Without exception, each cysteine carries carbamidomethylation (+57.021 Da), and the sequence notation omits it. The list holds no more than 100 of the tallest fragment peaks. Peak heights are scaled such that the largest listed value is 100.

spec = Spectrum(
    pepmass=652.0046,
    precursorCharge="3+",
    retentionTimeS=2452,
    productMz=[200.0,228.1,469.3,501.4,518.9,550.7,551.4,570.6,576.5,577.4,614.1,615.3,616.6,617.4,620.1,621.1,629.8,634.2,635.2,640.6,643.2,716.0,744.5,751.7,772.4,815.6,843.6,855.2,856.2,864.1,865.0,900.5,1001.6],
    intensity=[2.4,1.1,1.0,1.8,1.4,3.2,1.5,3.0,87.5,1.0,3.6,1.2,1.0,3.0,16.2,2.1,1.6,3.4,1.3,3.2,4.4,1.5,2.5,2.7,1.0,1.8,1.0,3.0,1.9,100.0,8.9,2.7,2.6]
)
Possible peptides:
  NIPQAHQSLTNK[+8.0142]EWNR[+10.0083] - 50%
Identified fragments: a2 at 200.0, y14^3+ at 576.5, y12^2+ at 751.7, y14^2+ at 864.1

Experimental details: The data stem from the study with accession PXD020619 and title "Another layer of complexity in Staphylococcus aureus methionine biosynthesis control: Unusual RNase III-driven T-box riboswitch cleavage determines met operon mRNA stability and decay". Taxon: Staphylococcus aureus subsp. aureus str. Newman. Digested with trypsin. The fragments were produced by CID. Low-resolution MS/MS; allow 0.5 m/z on fragment masses.